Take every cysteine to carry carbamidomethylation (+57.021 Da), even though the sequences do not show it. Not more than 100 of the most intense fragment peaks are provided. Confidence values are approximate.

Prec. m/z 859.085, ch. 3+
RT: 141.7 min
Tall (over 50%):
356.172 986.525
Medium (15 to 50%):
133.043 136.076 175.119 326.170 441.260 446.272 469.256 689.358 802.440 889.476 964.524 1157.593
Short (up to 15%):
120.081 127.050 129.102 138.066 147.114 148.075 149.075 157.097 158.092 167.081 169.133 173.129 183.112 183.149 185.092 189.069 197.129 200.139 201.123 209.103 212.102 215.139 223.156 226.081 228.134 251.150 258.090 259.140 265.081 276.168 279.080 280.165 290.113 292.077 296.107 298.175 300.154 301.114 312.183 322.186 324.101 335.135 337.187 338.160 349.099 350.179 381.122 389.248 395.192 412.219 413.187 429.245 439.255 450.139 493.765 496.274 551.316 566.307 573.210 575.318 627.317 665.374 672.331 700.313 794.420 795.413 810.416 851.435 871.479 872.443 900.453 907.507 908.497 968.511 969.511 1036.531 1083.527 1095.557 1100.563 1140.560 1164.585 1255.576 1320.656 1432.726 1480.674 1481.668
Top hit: FAHIPVELGMCYGNPSLNEGLTR
Reliability: confident
Not ruled out: -
Modifications: only the fixed ones
Chemical formula: C113H175N31O34S2
Monoisotopic mass: 2574.2359 Da
Backbone bonds with an ion: 20 of 22
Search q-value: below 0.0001
Order taken from the database: F1-H3
What each peak is: imm F = 120.081; imm C(cam) = 133.043; imm Y = 136.076; int. PS-CO = 157.097; y1-NH3 = 158.092; int. PS-H2O = 167.081; int. PV-CO = 169.133; int. SL-CO = 173.129; y1 = 175.119; int. SL-H2O = 183.112; int. PS = 185.092; int. GM = 189.069; int. PV = 197.129; int. LN-CO = 200.139; int. SL = 201.123; int. AH = 209.103; int. NP = 212.102; int. LT = 215.139; int. HI-CO = 223.156; int. LN = 228.134; int. HI = 251.150; y2-NH3 = 259.140; y2 = 276.168; int. PSL-H2O = 280.165; int. MC = 292.077; int. CY-CO = 296.107; int. PSL = 298.175; int. ELG = 300.154; int. NEG = 301.114; int. AHI = 322.186; int. CY = 324.101; int. PVE = 326.170; int. YGN = 335.135; b3-H2O = 338.160; int. GMC = 349.099; b3 = 356.172; int. CYG = 381.122; y3 = 389.248; int. NPSL = 412.219; y4-NH3 = 429.245; int. IPVE = 439.255; a4 = 441.260; y4 = 446.272; b4 = 469.256; y9(2+) = 493.765; int. PVELG = 496.274; b5 = 566.307; y5 = 575.318; int. PVELGM = 627.317; b6 = 665.374; y6-NH3 = 672.331; y6 = 689.358; b7 = 794.420; y7 = 802.440; y8-NH3 = 872.443; y8 = 889.476; b8 = 907.507; b9 = 964.524; y9-H2O = 968.511; y9-NH3 = 969.511; y9 = 986.525; y10-NH3 = 1083.527; b10 = 1095.557; y10 = 1100.563; y11-NH3 = 1140.560; y11 = 1157.593; b11 = 1255.576; y12 = 1320.656; y13 = 1480.674; y13+i = 1481.668

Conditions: Species in the dataset: Candida albicans and Proteus mirabilis HI4320. The protein sample was treated with trypsin for digestion. Instrument: Q Exactive HF.